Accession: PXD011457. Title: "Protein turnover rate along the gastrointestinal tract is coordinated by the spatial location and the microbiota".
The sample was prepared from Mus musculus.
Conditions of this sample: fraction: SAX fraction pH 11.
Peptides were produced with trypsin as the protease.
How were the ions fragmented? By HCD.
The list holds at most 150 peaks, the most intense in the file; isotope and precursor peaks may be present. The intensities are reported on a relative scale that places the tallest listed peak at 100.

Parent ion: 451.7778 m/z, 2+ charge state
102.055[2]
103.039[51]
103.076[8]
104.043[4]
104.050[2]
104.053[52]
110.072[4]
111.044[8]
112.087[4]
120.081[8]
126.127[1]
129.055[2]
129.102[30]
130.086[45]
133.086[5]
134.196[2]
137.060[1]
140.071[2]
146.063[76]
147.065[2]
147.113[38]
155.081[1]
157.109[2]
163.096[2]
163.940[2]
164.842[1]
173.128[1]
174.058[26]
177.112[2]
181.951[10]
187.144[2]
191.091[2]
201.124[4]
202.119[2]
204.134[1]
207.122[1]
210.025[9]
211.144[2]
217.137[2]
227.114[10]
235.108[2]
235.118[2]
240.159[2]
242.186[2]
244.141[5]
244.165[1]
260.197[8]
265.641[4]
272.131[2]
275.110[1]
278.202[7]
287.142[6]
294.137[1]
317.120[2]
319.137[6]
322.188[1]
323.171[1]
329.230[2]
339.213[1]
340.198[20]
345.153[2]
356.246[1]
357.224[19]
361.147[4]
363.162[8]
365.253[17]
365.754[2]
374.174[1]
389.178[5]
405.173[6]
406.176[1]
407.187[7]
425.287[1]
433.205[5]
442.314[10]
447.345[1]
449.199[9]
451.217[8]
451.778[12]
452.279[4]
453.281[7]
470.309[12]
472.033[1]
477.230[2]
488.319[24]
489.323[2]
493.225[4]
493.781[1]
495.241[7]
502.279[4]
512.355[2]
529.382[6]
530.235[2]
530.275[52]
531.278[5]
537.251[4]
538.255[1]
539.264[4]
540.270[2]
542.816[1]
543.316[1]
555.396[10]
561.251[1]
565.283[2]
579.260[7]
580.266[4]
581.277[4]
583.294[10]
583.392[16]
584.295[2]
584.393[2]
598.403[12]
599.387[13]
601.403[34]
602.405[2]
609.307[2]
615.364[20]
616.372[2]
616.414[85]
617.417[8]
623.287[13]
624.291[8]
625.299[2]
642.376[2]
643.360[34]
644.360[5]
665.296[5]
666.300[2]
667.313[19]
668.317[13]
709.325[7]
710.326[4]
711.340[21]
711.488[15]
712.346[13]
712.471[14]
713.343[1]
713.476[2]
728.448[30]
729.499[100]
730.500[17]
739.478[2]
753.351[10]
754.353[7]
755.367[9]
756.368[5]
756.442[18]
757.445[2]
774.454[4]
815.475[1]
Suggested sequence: [Acetyl]-MLSRLLK [confident]
Chemical formula: C40H75N11O10S
Calculated mass: 901.5419 Da
Precursor mass error: -1.0 ppm
Backbone bonds with an ion: 6 of 6
Protein: Biogenesis of lysosome-related organelles complex 1 subunit 1 (Bloc1s1, O55102)
Taxon: Mus musculus
Precursor neutral mass: 901.541 Da
Fragment annotation:
y1: 147.11
y2: 260.20
y4: 529.38
y5: 616.41
y6: 729.50
y6++: 365.25
b1: 174.06
b2: 287.14
b3: 374.17
b4: 530.28
b4++: 265.64
b5: 643.36
b6: 756.44
y1-H2O: 129.10
y1-NH3: 130.09
y2-H2O: 242.19
y4-NH3: 512.36
y5-H2O: 598.40
y5-NH3: 599.39
y6-H2O: 711.49
y6-NH3: 712.47
y6-H2O++: 356.25
a1: 146.06
a4: 502.28
a5: 615.36
a6: 728.45
precursor++: 451.78
int(LS-CO): 173.13
int(LS): 201.12
int(SR): 244.14
int(LSR-H2O): 339.21
int(LSR): 357.22
int(LSRL): 470.31
imm M: 104.05
imm R-NH3: 112.09
a1 13C: 147.07
y6++ 13C: 365.75
precursor++ 13C: 452.28
b4 13C: 531.28
a5 13C: 616.37
y5 13C: 617.42
b5 13C: 644.36
y6-NH3 13C: 713.48
y6 13C: 730.50
b6 13C: 757.45